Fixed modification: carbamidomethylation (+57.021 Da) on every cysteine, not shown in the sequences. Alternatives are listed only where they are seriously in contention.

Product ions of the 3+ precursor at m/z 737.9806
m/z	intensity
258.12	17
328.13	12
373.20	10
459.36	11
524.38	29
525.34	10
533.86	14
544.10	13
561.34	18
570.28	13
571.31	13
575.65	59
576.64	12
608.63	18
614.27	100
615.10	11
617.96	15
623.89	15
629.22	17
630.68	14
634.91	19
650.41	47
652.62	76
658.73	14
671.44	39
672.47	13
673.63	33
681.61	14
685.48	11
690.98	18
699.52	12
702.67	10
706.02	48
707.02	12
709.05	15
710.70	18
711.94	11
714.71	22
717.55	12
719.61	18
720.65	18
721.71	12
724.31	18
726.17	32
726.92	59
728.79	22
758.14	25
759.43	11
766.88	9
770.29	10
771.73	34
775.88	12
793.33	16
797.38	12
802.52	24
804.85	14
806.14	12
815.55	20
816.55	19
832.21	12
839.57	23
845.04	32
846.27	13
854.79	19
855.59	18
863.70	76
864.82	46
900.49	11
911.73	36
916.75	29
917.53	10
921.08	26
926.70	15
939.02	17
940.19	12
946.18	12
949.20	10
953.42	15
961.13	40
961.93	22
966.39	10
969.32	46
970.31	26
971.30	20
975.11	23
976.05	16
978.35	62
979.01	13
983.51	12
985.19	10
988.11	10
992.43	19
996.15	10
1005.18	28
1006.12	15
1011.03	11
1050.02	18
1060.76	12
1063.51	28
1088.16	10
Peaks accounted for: no assignments
Leading candidate: not identified
Measured neutral mass: 2210.920 Da

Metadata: Material from Trypanosoma brucei brucei TREU927 was analysed. Sample conditions: strain: TREU927; material: affinity-purified mitoribosomal small subunit assembly intermediate. The peptides result from digestion with trypsin. The peptides were measured on LTQ Orbitrap Elite. Expect fragment mass errors of up to 0.5 m/z.